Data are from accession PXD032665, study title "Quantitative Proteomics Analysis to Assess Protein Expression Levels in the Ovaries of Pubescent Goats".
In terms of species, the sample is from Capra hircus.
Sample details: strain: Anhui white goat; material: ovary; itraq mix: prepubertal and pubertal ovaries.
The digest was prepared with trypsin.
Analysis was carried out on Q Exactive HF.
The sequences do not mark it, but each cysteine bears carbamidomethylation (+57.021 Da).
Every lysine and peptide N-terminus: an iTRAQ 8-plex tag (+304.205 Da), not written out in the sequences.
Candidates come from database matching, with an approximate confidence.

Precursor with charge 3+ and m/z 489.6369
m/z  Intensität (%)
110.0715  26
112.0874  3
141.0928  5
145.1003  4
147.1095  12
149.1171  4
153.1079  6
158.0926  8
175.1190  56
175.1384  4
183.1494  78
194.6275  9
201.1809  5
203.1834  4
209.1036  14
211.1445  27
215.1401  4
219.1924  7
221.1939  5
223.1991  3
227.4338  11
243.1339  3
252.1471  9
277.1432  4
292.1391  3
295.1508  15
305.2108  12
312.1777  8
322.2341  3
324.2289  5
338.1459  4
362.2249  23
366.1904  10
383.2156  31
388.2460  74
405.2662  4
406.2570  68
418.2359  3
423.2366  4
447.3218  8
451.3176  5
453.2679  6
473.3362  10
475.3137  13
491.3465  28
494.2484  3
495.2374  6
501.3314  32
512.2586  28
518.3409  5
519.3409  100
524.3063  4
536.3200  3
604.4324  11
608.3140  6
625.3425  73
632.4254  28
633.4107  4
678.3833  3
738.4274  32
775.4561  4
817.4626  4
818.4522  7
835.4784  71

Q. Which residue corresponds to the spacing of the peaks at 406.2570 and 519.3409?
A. Between the peaks lies a gap of 113.0839, matching leucine or isoleucine (L/I), for which the residue mass is 113.0841.

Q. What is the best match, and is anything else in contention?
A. TLIPILEAHR
Chance of being right: 99%

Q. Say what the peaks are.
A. immonium H (110.0715) | immonium R-NH3 (112.0874) | y(1)-NH3 (158.0926) | y(1) (175.1190) | internal IP-CO (183.1494) | internal AH (209.1036) | internal IP (211.1445) | internal LE-CO (215.1401) | internal LE (243.1339) | y(2)-NH3 (295.1508) | intact tag (305.2108) | y(2) (312.1777) | internal LIP (324.2289) | internal EAH (338.1459) | y(3)-NH3 (366.1904) | y(3) (383.2156) | b(1) (406.2570) | internal PILE (453.2679) | a(2) (491.3465) | y(4)-H2O (494.2484) | y(4)-NH3 (495.2374) | b(2)-H2O (501.3314) | y(4) (512.2586) | b(2) (519.3409) | internal PILEA (524.3063) | a(3) (604.4324) | y(5)-NH3 (608.3140) | y(5) (625.3425) | b(3) (632.4254) | y(6) (738.4274) | y(7)-H2O (817.4626) | y(7)-NH3 (818.4522) | y(7) (835.4784)

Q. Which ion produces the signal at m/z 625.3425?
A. Identity of m/z 625.3425: y(5) - the last 5 residues (LEAHR), charge 1+.

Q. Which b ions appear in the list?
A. b1, b2 and b3.